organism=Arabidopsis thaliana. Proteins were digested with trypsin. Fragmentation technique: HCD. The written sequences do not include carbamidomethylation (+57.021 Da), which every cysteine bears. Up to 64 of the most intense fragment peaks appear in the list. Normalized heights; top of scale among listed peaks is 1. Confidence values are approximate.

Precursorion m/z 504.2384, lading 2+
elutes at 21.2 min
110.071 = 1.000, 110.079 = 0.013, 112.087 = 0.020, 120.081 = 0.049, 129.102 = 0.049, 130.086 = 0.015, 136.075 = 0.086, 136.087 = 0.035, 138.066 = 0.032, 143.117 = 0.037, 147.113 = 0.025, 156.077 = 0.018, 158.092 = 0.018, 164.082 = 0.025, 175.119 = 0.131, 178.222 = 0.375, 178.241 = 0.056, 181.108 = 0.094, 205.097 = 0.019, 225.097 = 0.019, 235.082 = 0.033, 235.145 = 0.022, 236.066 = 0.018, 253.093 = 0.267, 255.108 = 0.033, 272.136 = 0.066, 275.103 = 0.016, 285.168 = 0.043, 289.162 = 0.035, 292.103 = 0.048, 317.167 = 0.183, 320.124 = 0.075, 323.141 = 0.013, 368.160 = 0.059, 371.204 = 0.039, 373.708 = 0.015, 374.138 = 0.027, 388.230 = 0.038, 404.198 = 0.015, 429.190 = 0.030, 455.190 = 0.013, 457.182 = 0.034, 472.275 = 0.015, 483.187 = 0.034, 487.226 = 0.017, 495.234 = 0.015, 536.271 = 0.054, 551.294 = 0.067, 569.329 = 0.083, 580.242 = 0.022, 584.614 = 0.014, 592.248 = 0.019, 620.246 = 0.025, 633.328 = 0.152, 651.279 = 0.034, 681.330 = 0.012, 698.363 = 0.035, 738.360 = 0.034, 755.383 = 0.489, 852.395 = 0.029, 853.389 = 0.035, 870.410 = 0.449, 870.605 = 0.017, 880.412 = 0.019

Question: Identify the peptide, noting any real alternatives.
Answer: HDGFYVNR (prob. 99%)

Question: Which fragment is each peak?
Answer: 110.071 imm H | 755.383 y6 | 870.410 y7 | 253.093 b2 | 175.119 y1 | 136.075 imm Y | 320.124 int(DGF) | 551.294 y4 | 272.136 y2-NH3 | 368.160 int(GFY) | 120.081 imm F | 292.103 b3-H2O | 371.204 y3-NH3 | 388.230 y3 | 698.363 y5 | 853.389 y7-NH3 | 289.162 y2 | 483.187 int(DGFY) | 457.182 b4 | 738.360 y6-NH3 | 235.082 b2-H2O | 429.190 a4 | 852.395 y7-H2O | 620.246 b5 | 112.087 imm R-NH3 | 592.248 a5 | 205.097 int(GF) | 225.097 a2 | 158.092 y1-NH3 | 495.234 prec-H2O++ | 681.330 y5-NH3

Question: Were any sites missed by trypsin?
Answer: Missed sites: 0.

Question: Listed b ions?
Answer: b2, b4 and b5.

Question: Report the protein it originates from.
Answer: Ubinuclein-1 (UBN1, Q8RX78), residues 153 to 160 (other genes whose proteins hold it: 4).

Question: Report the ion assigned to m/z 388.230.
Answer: Ion y3 is the peak at m/z 388.230: the last 3 residues (VNR), charge 1+.